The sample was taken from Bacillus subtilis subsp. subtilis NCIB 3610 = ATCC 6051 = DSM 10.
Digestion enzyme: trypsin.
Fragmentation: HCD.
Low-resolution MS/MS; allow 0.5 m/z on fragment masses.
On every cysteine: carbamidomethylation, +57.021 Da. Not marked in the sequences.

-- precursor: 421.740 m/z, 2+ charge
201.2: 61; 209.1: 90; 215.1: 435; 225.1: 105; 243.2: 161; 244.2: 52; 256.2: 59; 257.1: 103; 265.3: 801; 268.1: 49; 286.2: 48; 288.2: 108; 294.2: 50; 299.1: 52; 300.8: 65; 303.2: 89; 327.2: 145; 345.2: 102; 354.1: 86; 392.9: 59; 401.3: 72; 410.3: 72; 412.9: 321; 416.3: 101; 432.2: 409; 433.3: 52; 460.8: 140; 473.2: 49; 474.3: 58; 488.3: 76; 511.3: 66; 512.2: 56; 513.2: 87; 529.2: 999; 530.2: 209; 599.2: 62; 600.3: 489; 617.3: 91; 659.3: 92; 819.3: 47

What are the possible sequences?
  ELAPSGIR - 99%

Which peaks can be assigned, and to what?
a2 (215.1), b2-H2O (225.1), b2 (243.2), y5-H2O²⁺ (256.2), y5²⁺ (265.3), a3 (286.2), y2 (288.2), y6²⁺ (300.8), y3-H2O (327.2), y3 (345.2), prec-H2O²⁺ (412.9), y4 (432.2), y4 13C (433.3), y5-H2O (511.3), y5 (529.2), y5 13C (530.2), y6 (600.3)

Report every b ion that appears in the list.
b2.

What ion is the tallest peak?
m/z 529.2 represents y5, namely the last 5 residues (PSGIR), charge 1+.